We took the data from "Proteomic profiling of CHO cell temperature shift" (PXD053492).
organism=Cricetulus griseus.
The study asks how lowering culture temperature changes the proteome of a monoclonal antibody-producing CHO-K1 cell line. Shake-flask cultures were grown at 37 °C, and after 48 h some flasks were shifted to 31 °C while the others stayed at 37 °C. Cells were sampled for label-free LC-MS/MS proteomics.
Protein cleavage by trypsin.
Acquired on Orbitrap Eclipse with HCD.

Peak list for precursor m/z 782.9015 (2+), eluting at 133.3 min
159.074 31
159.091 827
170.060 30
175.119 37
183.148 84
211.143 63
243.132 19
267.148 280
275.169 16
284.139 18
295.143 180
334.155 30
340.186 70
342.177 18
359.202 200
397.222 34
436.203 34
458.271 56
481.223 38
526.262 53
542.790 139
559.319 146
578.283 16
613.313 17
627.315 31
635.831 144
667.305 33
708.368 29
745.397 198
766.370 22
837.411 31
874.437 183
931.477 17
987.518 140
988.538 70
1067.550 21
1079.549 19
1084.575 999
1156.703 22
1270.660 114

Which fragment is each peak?
175.119  y1
359.202  y3
458.271  y4
559.319  y5
745.397  y6
874.437  y7
987.518  y8
1084.575  y9
542.790  y9^2+
1270.660  y10
635.831  y10^2+
295.143  b2
481.223  b3
342.177  y3-NH3
1067.550  y9-NH3
627.315  y10-NH3^2+
267.148  a2
183.148  internal PL-CO
211.143  internal PL
243.132  internal LE
284.139  internal WP
334.155  internal FW
340.186  internal PLE
397.222  internal WPL
526.262  internal WPLE
159.091  immonium W

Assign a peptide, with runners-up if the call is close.
FFWPLEWTVPSR
Conf.: almost certain, 99%

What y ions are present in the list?
y1, y3, y4, y5, y6, y7, y8, y9 and y10.